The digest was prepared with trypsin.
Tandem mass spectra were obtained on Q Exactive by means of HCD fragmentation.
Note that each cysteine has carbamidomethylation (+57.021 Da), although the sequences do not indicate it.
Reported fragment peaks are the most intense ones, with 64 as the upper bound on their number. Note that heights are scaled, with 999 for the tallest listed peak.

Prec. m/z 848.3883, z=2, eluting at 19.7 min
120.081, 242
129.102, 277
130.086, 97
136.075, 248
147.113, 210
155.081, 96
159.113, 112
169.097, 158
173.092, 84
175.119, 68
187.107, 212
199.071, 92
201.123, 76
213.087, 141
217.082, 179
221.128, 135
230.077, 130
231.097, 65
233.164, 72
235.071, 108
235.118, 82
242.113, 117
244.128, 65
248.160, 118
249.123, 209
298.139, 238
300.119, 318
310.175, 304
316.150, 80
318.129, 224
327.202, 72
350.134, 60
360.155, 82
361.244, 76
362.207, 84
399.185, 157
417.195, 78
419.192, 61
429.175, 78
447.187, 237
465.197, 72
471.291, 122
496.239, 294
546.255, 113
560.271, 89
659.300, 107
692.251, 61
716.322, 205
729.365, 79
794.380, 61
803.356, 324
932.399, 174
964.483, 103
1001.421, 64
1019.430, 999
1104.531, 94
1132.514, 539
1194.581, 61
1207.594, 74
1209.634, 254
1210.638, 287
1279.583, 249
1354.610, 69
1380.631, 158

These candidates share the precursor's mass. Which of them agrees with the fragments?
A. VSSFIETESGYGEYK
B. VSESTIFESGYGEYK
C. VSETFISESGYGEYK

Answer: C (VSETFISESGYGEYK).

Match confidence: secure, 99%
Marked peaks: y1 at 147.113; y2 at 310.175; y4 at 496.239; y5 at 659.300; y6 at 716.322; y7 at 803.356; y8 at 932.399; y9 at 1019.430; y10 at 1132.514; y11 at 1279.583; y12 at 1380.631; b2 at 187.107; b3 at 316.150; b4 at 417.195; y1-18 at 129.102; y1-17 at 130.086; y9-18 at 1001.421; b2-18 at 169.097; b3-18 at 298.139; b4-18 at 399.185; b5-18 at 546.255; a2 at 159.113; int. SE-18 at 199.071; int. IS at 201.123; int. ET-18 at 213.087; int. SE at 217.082; int. TF-28 at 221.128; int. ET at 231.097; int. TF at 249.123; int. SET-18 at 300.119; int. SET at 318.129; int. YGE at 350.134; int. TFI at 362.207; int. SETF at 465.197; immonium F at 120.081; immonium Y at 136.075